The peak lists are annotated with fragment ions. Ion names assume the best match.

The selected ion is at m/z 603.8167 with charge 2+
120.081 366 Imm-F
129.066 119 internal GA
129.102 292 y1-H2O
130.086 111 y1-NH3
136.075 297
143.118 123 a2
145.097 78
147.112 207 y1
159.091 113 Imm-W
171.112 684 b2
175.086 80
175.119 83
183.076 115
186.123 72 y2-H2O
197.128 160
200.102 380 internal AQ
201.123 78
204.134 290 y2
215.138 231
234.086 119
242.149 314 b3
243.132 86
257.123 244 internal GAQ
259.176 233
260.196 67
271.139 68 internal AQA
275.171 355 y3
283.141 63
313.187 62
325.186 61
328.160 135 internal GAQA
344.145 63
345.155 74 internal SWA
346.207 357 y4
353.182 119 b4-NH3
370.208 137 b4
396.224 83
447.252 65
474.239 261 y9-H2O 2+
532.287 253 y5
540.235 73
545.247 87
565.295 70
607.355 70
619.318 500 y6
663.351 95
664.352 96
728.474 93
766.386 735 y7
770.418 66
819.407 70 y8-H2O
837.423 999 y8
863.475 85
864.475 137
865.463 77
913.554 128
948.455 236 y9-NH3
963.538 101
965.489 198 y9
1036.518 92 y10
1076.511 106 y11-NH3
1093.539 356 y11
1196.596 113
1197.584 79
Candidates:
- LGAQAFSWAAGK [0.99]
Molecular formula: C56H83N15O15
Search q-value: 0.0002

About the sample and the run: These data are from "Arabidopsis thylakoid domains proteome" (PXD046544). The sample comes from Arabidopsis thaliana. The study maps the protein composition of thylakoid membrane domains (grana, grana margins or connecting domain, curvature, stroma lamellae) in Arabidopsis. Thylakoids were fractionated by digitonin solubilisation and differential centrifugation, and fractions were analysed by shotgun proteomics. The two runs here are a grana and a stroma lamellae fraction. Sample conditions: strain: Col-0; genotype: wild type; material: thylakoid stroma lamellae fraction. The enzyme used for digestion was trypsin. The fragmentation method was HCD, and the measurements were made on Q Exactive.